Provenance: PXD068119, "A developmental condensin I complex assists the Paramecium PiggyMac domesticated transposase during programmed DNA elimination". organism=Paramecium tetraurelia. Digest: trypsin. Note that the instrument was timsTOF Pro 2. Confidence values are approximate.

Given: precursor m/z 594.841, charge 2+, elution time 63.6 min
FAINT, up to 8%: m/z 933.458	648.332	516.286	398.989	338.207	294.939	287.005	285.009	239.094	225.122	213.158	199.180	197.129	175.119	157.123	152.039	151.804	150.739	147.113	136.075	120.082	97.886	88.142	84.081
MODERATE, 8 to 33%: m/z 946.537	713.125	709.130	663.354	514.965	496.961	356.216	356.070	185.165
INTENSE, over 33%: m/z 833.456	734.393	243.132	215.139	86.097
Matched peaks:
y1 175.12
y4 516.29
y5 663.35
y6 734.39
y7 833.46
y8 946.54
b2 243.13
b3 356.22
b2-H2O 225.12
b3-H2O 338.21
a2 215.14
internal LV-CO 185.17
internal LV 213.16
imm. L/I 86.10
imm. F 120.08
Peptide candidates:
#1 EILVAFNNLR | confident
Theoretical neutral mass: 1187.6663 Da | Backbone bonds with an ion: 6 of 9 | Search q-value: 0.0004 | Organism: Paramecium tetraurelia | Precursor neutral mass: 1187.667 Da